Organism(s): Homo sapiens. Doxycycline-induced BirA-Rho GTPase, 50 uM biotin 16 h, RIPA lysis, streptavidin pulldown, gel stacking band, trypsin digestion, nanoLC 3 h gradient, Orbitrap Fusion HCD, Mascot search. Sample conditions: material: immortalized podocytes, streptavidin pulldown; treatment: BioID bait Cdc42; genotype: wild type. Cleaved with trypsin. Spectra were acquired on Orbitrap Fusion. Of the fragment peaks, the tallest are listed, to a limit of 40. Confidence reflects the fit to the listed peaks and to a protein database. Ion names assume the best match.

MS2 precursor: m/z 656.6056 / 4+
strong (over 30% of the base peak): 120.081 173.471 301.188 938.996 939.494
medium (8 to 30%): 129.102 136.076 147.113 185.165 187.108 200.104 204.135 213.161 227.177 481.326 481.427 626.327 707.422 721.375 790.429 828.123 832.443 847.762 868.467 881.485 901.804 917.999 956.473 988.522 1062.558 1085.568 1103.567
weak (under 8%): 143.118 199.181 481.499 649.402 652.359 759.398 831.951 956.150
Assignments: 301.188 is y3; 939.494 is b16++ 13C; 120.081 is imm F; 938.996 is b16++; 988.522 is b17++; 129.102 is y1-H2O; 147.113 is y1; 626.327 is b16+++; 1103.567 is b19-H2O++; 881.485 is b15++; 204.135 is y2; 187.108 is y2-NH3; 831.951 is b14++; 652.359 is p-NH3++++
Sequences that fit:
* AAINK[+58.0055]HIQTLRDWGVDVFTVPGK (30%)
Precursor neutral mass: 2622.393 Da